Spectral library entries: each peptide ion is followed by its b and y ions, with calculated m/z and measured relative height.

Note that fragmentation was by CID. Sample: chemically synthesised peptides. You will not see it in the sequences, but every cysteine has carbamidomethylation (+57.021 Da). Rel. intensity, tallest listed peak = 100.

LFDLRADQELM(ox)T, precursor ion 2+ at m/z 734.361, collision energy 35
261.160 : 4 "b2"
267.101 : 12 "y2"
376.187 : 6 "b3"
380.185 : 10 "y3"
509.228 : 5 "y4"
544.772 : 8 "b9(2+)"
601.314 : 28 "b10(2+)"
604.285 : 3 "y10(2+)"
637.286 : 7 "y5"
645.372 : 13 "b5"
674.832 : 100 "b11(2+)"
677.819 : 1 "y11(2+)"
716.409 : 19 "b6"
752.313 : 2 "y6"
823.350 : 6 "y7"
831.436 : 16 "b7"
959.495 : 30 "b8"
979.451 : 5 "y8"
1088.537 : 25 "b9"
1092.535 : 3 "y9"
1201.621 : 56 "b10"
1207.562 : 7 "y10"

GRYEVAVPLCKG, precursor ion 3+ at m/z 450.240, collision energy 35
287.655 : 66 "y5(2+)"
337.189 : 6 "y6(2+)"
338.674 : 6 "b6(2+)"
364.165 : 1 "y3"
388.208 : 100 "b7(2+)"
436.735 : 2 "b8(2+)"
477.249 : 2 "y4"
573.292 : 2 "b10(2+)"
574.302 : 70 "y5"
605.304 : 2 "b5"
673.370 : 2 "y6"
676.341 : 12 "b6"
775.410 : 25 "b7"

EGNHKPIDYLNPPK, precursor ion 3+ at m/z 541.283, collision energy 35
244.166 : 11 "y2"
332.164 : 11 "b6(2+)"
341.218 : 56 "y3"
366.208 : 67 "y6(2+)"
423.721 : 22 "y7(2+)"
446.220 : 33 "b8(2+)"
455.261 : 44 "y4"
528.790 : 89 "y9(2+)"
566.268 : 11 "b5"
568.345 : 33 "y5"
592.837 : 33 "y10(2+)"
641.315 : 22 "b11(2+)"
661.367 : 22 "y11(2+)"
731.409 : 100 "y6"
738.367 : 11 "b13(2+)"
846.436 : 56 "y7"

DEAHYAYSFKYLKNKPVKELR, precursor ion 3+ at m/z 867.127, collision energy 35
288.203 : 8 "y2"
417.246 : 1 "y3"
425.672 : 6 "b7(2+)"
435.282 : 1 "y7(2+)"
453.173 : 12 "b4"
492.303 : 1 "y8(2+)"
545.341 : 1 "y4"
556.351 : 2 "y9(2+)"
612.893 : 2 "y10(2+)"
616.236 : 11 "b5"
644.409 : 1 "y5"
687.273 : 9 "b6"
688.301 : 6 "b11(2+)"
694.425 : 6 "y11(2+)"
741.462 : 39 "y6"
744.843 : 4 "b12(2+)"
758.472 : 5 "y12(2+)"
808.891 : 6 "b13(2+)"
832.006 : 10 "y13(2+)"
850.337 : 6 "b7"
869.557 : 2 "y7"
875.522 : 7 "y14(2+)"
929.960 : 14 "b15(2+)"
937.369 : 2 "b8"
957.054 : 35 "y15(2+)"
983.600 : 30 "y8"
992.573 : 76 "y16(2+)"
1028.020 : 2 "b17(2+)"
1074.104 : 100 "y17(2+)"
1084.437 : 3 "b9"
1092.068 : 3 "b18(2+)"
1111.695 : 9 "y9"
1142.634 : 16 "y18(2+)"
1156.589 : 25 "b19(2+)"
1178.152 : 3 "y19(2+)"
1212.532 : 3 "b10"
1213.131 : 6 "b20(2+)"
1224.779 : 5 "y10"
1375.595 : 1 "b11"
1387.842 : 3 "y11"
1488.679 : 3 "b12"
1616.774 : 1 "b13"

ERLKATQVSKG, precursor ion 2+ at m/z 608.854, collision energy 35
204.134 : 2 "y2"
286.151 : 4 "b2"
291.166 : 5 "y3"
390.235 : 2 "y4"
399.235 : 2 "b3"
463.775 : 4 "b8(2+)"
518.293 : 2 "y5"
527.330 : 8 "b4"
544.333 : 36 "y10(2+)"
571.338 : 100 "b10(2+)"
598.367 : 4 "b5"
619.341 : 2 "y6"
690.378 : 4 "y7"
699.415 : 2 "b6"
818.473 : 2 "y8"
827.473 : 10 "b7"
926.542 : 34 "b8"
931.557 : 5 "y9"
1013.574 : 9 "b9"

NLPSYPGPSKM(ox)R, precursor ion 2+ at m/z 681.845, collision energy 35
228.134 : 2 "b2"
325.187 : 2 "b3"
394.708 : 2 "y7(2+)"
476.239 : 3 "y8(2+)"
568.282 : 100 "y10(2+)"
575.282 : 2 "b5"
624.824 : 4 "y11(2+)"
634.334 : 2 "y5"
672.335 : 8 "b6"
691.356 : 1 "y6"
788.408 : 33 "y7"
951.472 : 2 "y8"
1038.504 : 2 "y9"
1135.556 : 16 "y10"

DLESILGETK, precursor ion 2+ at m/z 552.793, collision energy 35
229.118 : 24 "b2"
248.160 : 14 "y2"
358.161 : 16 "b3"
377.203 : 8 "y3"
434.225 : 54 "y4"
438.737 : 8 "y8(2+)"
445.193 : 10 "b4"
495.279 : 40 "y9(2+)"
547.309 : 14 "y5"
558.277 : 6 "b5"
660.393 : 16 "y6"
671.361 : 36 "b6"
728.383 : 100 "b7"
747.425 : 50 "y7"
857.425 : 14 "b8"
876.467 : 56 "y8"
958.473 : 6 "b9"

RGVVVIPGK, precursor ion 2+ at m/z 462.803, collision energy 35
147.113 : 4 "y1"
204.134 : 7 "y2"
301.187 : 72 "y3"
412.267 : 2 "b4"
414.271 : 5 "y4"
511.335 : 10 "b5"
624.419 : 100 "b6"
778.493 : 5 "b8"

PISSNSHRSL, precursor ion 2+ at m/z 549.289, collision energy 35
211.144 : 16 "b2"
298.176 : 11 "b3"
375.235 : 15 "y3"
385.208 : 2 "b4"
400.704 : 2 "y7(2+)"
440.225 : 27 "b8(2+)"
444.220 : 66 "y8(2+)"
483.741 : 20 "b9(2+)"
499.251 : 6 "b5"
500.762 : 25 "y9(2+)"
512.294 : 19 "y4"
586.283 : 1 "b6"
599.326 : 19 "y5"
713.369 : 12 "y6"
723.342 : 11 "b7"
800.401 : 20 "y7"
887.433 : 100 "y8"
1000.517 : 2 "y9"

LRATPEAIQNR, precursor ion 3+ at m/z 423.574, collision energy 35
175.119 : 2 "y1"
209.114 : 5 "y3(2+)"
265.656 : 28 "y4(2+)"
270.192 : 5 "b2"
289.162 : 23 "y2"
301.174 : 27 "y5(2+)"
334.690 : 32 "b6(2+)"
341.230 : 9 "b3"
370.208 : 60 "b7(2+)"
414.222 : 21 "y7(2+)"
417.220 : 100 "y3"
426.751 : 2 "b8(2+)"
442.277 : 9 "b4"
490.780 : 15 "b9(2+)"
530.305 : 27 "y4"
547.801 : 3 "b10(2+)"
601.342 : 21 "y5"
668.373 : 20 "b6"
739.410 : 34 "b7"
852.494 : 3 "b8"

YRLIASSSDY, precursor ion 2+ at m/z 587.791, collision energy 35
182.081 : 18 "y1"
297.108 : 33 "y2"
320.172 : 8 "b2"
384.140 : 21 "y3"
396.224 : 5 "b7(2+)"
433.256 : 10 "b3"
439.740 : 5 "b8(2+)"
471.172 : 38 "y4"
497.254 : 98 "b9(2+)"
506.259 : 18 "y9(2+)"
546.340 : 100 "b4"
558.204 : 57 "y5"
617.377 : 77 "b5"
629.241 : 57 "y6"
704.409 : 54 "b6"
742.325 : 8 "y7"
791.441 : 39 "b7"
855.409 : 15 "y8"
878.473 : 54 "b8"
993.500 : 98 "b9"
1011.511 : 3 "y9"

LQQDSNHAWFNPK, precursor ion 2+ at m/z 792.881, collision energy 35
242.150 : 5 "b2"
244.166 : 18 "y2"
358.208 : 18 "y3"
370.208 : 8 "b3"
381.700 : 5 "y6(2+)"
447.707 : 3 "b8(2+)"
450.230 : 3 "y7(2+)"
485.235 : 11 "b4"
505.277 : 29 "y4"
507.251 : 5 "y8(2+)"
540.747 : 5 "b9(2+)"
550.767 : 18 "y9(2+)"
572.267 : 11 "b5"
608.281 : 13 "y10(2+)"
614.281 : 18 "b10(2+)"
671.302 : 18 "b11(2+)"
672.310 : 34 "y11(2+)"
686.310 : 16 "b6"
691.356 : 55 "y5"
719.829 : 16 "b12(2+)"
736.339 : 100 "y12(2+)"
762.393 : 87 "y6"
823.369 : 21 "b7"
894.406 : 32 "b8"
899.452 : 34 "y7"
1013.495 : 18 "y8"
1080.486 : 42 "b9"
1100.527 : 42 "y9"
1215.554 : 37 "y10"
1227.554 : 42 "b10"
1341.597 : 82 "b11"
1343.613 : 37 "y11"
1438.650 : 5 "b12"

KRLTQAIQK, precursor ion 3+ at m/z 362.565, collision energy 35
147.113 : 18 "y1"
230.150 : 9 "y4(2+)"
250.171 : 6 "b4(2+)"
275.171 : 9 "y2"
285.203 : 64 "b2"
294.179 : 6 "y5(2+)"
314.200 : 18 "b5(2+)"
344.703 : 100 "y6(2+)"
349.719 : 12 "b6(2+)"
388.255 : 15 "y3"
398.287 : 12 "b3"
401.245 : 6 "y7(2+)"
406.261 : 12 "b7(2+)"
459.293 : 42 "y4"
470.290 : 15 "b8(2+)"
479.296 : 42 "y8(2+)"
499.335 : 3 "b4"
587.351 : 6 "y5"

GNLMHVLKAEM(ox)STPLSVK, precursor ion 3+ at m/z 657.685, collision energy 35
246.181 : 3 "y2"
272.179 : 3 "y5(2+)"
277.131 : 1 "b5(2+)"
285.156 : 16 "b3"
326.665 : 2 "b6(2+)"
333.213 : 7 "y3"
383.207 : 2 "b7(2+)"
416.196 : 5 "b4"
439.736 : 3 "y8(2+)"
446.297 : 8 "y4"
447.255 : 5 "b8(2+)"
482.773 : 4 "b9(2+)"
504.258 : 4 "y9(2+)"
539.776 : 5 "y10(2+)"
543.350 : 23 "y5"
547.295 : 17 "b10(2+)"
553.255 : 19 "b5"
603.824 : 26 "y11(2+)"
620.812 : 10 "b11(2+)"
644.398 : 11 "y6"
652.324 : 23 "b6"
664.328 : 4 "b12(2+)"
709.900 : 46 "y13(2+)"
714.852 : 5 "b13(2+)"
731.430 : 20 "y7"
763.379 : 2 "b14(2+)"
765.408 : 19 "b7"
778.429 : 100 "y14(2+)"
819.921 : 5 "b15(2+)"
843.950 : 49 "y15(2+)"
863.437 : 7 "b16(2+)"
878.465 : 23 "y8"
893.503 : 7 "b8"
900.492 : 8 "y16(2+)"
912.971 : 7 "b17(2+)"
957.513 : 2 "y17(2+)"
964.540 : 3 "b9"
1007.508 : 6 "y9"
1078.545 : 8 "y10"
1093.582 : 3 "b10"
1206.640 : 2 "y11"
1319.724 : 3 "y12"